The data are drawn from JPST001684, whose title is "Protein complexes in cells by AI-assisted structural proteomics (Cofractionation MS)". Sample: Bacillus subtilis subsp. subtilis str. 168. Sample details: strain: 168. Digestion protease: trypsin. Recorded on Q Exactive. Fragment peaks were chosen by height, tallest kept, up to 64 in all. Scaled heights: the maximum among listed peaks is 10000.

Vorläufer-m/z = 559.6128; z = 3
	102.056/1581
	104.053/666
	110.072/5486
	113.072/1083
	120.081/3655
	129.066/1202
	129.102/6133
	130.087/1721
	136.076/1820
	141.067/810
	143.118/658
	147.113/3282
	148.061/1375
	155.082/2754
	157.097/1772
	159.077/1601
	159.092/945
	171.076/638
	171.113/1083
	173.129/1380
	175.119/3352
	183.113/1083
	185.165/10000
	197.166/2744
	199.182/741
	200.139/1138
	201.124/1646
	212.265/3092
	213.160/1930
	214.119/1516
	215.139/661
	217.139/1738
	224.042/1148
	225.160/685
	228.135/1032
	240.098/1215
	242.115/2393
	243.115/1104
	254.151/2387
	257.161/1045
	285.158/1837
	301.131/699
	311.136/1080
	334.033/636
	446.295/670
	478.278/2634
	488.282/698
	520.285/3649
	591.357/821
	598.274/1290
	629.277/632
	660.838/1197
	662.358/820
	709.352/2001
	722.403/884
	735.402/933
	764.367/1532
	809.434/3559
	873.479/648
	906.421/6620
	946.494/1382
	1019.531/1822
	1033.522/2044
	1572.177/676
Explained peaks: y1 +R 175.119 | y4 +FGV 478.278 | y5 +I 591.357 | y6 +M 722.403 | y7 +S 809.434 | y8 +H 946.494 | y9 +S 1033.522 | y12++ +GVM 660.838 | y13++ +P 709.352 | b2 +AS 159.077 | y2-NH3 257.161 | b2-H2O 141.067 | b3-H2O 242.115 | PGV internal 254.151 | imm. M 104.053 | imm. H 110.072 | imm. F 120.081
Peptide call: ASTPGVMSHSMIFGVR (prob. 99%)
Modified residues: none; Theoretical neutral mass: 1675.8174 Da; Precursor error: -0.5 ppm; Intensity explained: 30%; Backbone bonds with an ion: 10 of 15; From protein: D-aminopeptidase (dppA, P26902); Organism: Bacillus subtilis; Observed mass: 1675.817 Da